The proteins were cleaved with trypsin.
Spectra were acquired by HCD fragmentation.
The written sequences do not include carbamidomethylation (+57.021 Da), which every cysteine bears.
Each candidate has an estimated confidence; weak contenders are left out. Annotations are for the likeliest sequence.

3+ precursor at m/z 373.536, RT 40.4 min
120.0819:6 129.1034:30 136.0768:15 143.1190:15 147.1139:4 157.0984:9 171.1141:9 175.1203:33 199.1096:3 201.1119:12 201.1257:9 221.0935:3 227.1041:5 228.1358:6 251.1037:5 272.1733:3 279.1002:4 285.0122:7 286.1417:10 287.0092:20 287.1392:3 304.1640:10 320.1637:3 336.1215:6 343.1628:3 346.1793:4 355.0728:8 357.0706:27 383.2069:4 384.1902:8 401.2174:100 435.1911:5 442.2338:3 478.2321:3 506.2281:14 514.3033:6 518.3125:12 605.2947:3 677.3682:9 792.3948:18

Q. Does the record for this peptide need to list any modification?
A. Nope.

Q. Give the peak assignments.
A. {"129.10": "a(2)", "136.08": "imm(Y)", "143.12": "internal VA-CO", "157.10": "b(2)", "171.11": "internal VA", "175.12": "y(1)", "199.11": "internal PE-CO", "201.11": "y(3)++", "227.10": "internal PE", "228.14": "b(3)", "251.10": "internal DY-CO", "279.10": "internal DY", "286.14": "internal AVD", "287.14": "y(2)-NH3", "304.16": "y(2)", "383.21": "y(3)-H2O", "384.19": "y(3)-NH3", "401.22": "y(3)", "442.23": "b(5)", "514.30": "y(4)", "605.29": "b(6)", "677.37": "y(5)", "792.39": "y(6)"}

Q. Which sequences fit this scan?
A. GVAVDYLPER
Confidence in the match: 0.99

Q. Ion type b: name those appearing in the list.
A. b2, b3, b5 and b6.

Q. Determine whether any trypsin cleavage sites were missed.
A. No site was missed.